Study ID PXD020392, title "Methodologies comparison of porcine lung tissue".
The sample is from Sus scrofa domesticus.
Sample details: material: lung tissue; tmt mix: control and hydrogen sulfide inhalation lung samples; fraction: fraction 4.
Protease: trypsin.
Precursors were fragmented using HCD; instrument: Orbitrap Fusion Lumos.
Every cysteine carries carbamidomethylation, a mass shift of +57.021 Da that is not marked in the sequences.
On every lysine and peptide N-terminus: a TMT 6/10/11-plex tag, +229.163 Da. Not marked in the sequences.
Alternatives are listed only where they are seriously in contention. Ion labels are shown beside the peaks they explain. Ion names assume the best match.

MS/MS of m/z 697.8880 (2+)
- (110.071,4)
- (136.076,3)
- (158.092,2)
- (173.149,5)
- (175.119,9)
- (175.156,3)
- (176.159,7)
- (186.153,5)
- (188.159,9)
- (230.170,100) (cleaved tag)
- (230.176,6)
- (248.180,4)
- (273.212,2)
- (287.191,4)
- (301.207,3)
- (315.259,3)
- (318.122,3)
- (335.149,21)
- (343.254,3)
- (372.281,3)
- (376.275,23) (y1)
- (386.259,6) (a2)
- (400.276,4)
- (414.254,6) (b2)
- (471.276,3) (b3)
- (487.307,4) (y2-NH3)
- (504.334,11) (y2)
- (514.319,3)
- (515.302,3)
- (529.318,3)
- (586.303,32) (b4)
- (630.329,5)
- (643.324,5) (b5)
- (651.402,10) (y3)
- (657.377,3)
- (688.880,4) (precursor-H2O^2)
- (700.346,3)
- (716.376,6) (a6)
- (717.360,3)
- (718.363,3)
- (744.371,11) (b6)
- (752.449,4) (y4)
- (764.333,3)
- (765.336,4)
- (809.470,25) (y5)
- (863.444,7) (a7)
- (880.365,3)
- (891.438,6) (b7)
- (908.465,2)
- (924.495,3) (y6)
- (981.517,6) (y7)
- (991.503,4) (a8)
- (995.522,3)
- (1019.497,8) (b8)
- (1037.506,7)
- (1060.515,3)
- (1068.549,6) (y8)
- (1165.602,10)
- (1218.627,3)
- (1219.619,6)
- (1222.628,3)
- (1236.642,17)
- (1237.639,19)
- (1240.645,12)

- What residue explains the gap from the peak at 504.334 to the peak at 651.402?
  The residue matching the gap of 147.068 is phenylalanine (F), residue mass 147.068.

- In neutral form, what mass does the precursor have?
  Computed: 1393.761 Da. Method: (m/z − 1.00728) × 2.

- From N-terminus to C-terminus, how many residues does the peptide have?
  The peptide has 9 residues.

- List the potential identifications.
    PSGDGTFQK (confident)